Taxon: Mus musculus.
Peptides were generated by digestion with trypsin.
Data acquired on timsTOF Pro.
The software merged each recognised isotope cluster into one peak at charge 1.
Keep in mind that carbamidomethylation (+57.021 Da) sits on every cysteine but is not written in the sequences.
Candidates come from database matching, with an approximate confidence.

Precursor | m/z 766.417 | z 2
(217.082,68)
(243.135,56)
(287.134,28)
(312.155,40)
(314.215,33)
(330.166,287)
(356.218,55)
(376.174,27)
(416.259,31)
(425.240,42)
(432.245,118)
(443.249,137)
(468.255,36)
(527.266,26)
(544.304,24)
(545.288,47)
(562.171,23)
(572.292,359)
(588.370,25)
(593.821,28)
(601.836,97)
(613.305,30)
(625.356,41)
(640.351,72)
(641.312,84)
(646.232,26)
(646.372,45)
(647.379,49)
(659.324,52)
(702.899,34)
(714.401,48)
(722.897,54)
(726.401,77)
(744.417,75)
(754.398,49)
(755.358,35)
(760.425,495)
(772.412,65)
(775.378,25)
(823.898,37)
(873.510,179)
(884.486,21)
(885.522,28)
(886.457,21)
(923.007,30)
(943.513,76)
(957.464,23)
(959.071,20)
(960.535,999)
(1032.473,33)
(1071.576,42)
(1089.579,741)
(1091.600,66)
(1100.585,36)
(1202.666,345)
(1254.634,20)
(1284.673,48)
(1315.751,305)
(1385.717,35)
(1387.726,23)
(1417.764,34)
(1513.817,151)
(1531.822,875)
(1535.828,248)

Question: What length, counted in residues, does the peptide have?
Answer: Peptide length = 13 residues.

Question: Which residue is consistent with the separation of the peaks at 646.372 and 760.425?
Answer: A residue mass of 114.043, that of asparagine (N), matches the observed gap of 114.053.

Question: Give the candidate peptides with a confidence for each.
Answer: SELLESLNK(+86.04)DAVK
How sure: probable, 90%

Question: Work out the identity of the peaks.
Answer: 217.082 = b_2 | 243.135 = int. EL | 312.155 = b_3-H2O | 330.166 = b_3 | 356.218 = int. ELL | 425.240 = b_4-H2O | 432.245 = y_4 | 443.249 = b_4 | 545.288 = y_9(2+) | 572.292 = b_5 | 601.836 = y_10(2+) | 641.312 = b_6-H2O | 646.372 = y_5 | 659.324 = b_6 | 722.897 = y_12(2+) | 744.417 = a_7 | 754.398 = b_7-H2O | 760.425 = y_6 | 772.412 = b_7 | 873.510 = y_7 | 886.457 = b_8 | 943.513 = y_8-NH3 | 960.535 = y_8 | 1071.576 = y_9-H2O | 1089.579 = y_9 | 1100.585 = b_9 | 1202.666 = y_10 | 1315.751 = y_11 | 1385.717 = b_12 | 1531.822 = p

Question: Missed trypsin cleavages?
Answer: No missed sites.

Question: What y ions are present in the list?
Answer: y4, y5, y6, y7, y8, y9, y10, y11 and y12.

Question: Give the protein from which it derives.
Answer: Pregnancy zone protein (Pzp, Q61838), residues 1176 to 1188.